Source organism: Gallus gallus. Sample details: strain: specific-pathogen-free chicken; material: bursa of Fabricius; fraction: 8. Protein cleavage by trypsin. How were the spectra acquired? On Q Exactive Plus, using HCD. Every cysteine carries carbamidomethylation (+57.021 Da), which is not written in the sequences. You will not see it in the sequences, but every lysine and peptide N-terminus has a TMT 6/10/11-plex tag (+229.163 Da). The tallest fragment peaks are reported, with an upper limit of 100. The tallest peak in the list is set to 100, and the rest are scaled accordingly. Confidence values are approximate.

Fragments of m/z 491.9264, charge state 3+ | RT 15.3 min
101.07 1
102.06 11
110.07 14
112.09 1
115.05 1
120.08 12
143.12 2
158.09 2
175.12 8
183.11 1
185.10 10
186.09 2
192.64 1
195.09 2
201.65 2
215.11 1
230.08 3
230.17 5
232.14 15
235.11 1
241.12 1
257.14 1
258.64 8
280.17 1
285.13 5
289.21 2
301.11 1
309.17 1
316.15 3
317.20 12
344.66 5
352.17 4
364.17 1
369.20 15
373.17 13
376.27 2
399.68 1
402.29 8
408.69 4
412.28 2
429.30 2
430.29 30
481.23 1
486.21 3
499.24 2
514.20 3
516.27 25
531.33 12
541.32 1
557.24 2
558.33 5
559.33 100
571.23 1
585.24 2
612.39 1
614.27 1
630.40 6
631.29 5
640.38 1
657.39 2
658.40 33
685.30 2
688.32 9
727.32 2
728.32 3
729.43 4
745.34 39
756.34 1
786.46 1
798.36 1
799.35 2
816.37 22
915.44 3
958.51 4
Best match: SIEVAGGDFHGR
Assignment confidence: 0.99
Mods: only the fixed ones | Elemental formula: C61[13C]4H101N18[15N]O20 | Calculated mass: 1472.7575 Da | Mass error: -0.1 ppm | Bonds covered: 11 of 11 | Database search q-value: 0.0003 | From protein: Epiplakin 1 (LOC121109863, A0A8V0XU44) | Residues: 2608-2619 | Taxon: Gallus gallus | Stretches of unproven order: none
Fragment matches: 175.12 y1, 232.14 y2, 369.20 y3, 185.10 y3²⁺, 516.27 y4, 258.64 y4²⁺, 631.29 y5, 316.15 y5²⁺, 688.32 y6, 344.66 y6²⁺, 745.34 y7, 373.17 y7²⁺, 816.37 y8, 408.69 y8²⁺, 915.44 y9, 317.20 b1, 430.29 b2, 559.33 b3, 658.40 b4, 729.43 b5, 786.46 b6, 958.51 b8, 158.09 y1-NH3, 215.11 y2-NH3, 352.17 y3-NH3, 499.24 y4-NH3, 614.27 y5-NH3, 727.32 y7-H2O, 728.32 y7-NH3, 364.17 y7-H2O²⁺, 798.36 y8-H2O, 799.35 y8-NH3, 399.68 y8-H2O²⁺, 412.28 b2-H2O, 541.32 b3-H2O, 640.38 b4-H2O, 289.21 a1, 402.29 a2, 531.33 a3, 630.40 a4, 115.05 int. GG, 186.09 int. AGG, 195.09 int. HG, 230.08 int. GGD, 257.14 int. FH-CO, 285.13 int. FH, 301.11 int. AGGD, 102.06 E immonium, 110.07 H immonium, 112.09 R-NH3 immonium, 120.08 F immonium, 230.17 tag ion